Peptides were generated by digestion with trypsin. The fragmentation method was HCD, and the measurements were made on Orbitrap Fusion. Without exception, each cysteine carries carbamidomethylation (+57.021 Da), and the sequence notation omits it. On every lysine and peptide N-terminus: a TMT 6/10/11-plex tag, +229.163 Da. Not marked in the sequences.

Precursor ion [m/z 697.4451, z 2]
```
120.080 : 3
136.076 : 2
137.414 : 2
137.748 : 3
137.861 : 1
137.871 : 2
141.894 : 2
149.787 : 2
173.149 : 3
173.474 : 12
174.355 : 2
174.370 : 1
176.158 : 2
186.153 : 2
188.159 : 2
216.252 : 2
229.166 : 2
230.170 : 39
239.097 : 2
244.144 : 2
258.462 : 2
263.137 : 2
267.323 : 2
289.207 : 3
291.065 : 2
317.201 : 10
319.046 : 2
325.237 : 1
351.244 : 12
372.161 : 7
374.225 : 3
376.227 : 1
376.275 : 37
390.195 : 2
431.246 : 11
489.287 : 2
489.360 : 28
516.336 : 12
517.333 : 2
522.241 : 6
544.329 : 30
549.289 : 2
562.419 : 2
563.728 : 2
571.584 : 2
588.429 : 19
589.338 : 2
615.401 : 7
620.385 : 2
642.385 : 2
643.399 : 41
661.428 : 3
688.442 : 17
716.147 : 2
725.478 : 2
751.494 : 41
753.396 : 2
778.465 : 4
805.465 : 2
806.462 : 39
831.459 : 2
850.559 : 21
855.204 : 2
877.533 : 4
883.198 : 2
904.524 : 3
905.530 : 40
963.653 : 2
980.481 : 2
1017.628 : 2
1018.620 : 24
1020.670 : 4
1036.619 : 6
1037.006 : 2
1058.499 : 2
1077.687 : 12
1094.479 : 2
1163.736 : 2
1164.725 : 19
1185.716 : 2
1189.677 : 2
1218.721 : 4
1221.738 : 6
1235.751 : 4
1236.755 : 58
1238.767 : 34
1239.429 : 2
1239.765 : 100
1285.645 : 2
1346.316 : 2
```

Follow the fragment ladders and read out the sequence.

The neutral mass calculated from the precursor m/z 697.4451 and charge 2+ is 1392.876 Da.

Here is the y series, read from the C-terminus and starting from water plus a proton (19.018):
y1 376.275: +357.257 = K(+229.16)
y2 489.360: +113.085 = L/I
y3 588.429: +99.069 = V
y4 751.494: +163.065 = Y
y5 850.559: +99.065 = V
y6 963.653: +113.094 = L/I
y7 1020.670: +57.017 = G
y8 1077.687: +57.017 = G
Final y -> MH+: 316.20 = S with the terminal +229.16

We read the b series from the N-terminus, starting from a proton (1.007):
b1 317.201: +316.194 = S with the terminal +229.16
b2 374.225: +57.024 = G
b3 431.246: +57.021 = G
b4 544.329: +113.083 = L/I
b5 643.399: +99.070 = V
b6 806.462: +163.063 = Y
b7 905.530: +99.068 = V
b8 1018.620: +113.090 = L/I
Delta (MH+ - H2O - last b): 357.25 = K(+229.16)

The peptide comes out as SGGLVYVLK, calculated mass 1392.875 Da. The steps do not tell L from I, so the letters chosen there are not shown by the ladders.

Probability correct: 0.99
Peak identities: {"751.494": "y(4)", "643.399": "b(5)", "905.530": "b(7)", "806.462": "b(6)", "230.170": "tag ion", "376.275": "y(1)", "544.329": "b(4)", "489.360": "y(2)", "1018.620": "b(8)", "850.559": "y(5)", "588.429": "y(3)", "688.442": "precursor-H2O^2+", "516.336": "a(4)", "1077.687": "y(8)", "431.246": "b(3)", "317.201": "b(1)", "615.401": "a(5)", "877.533": "a(7)", "1020.670": "y(7)", "778.465": "a(6)", "289.207": "a(1)", "374.225": "b(2)", "963.653": "y(6)", "136.076": "Y immonium", "263.137": "int. VY"}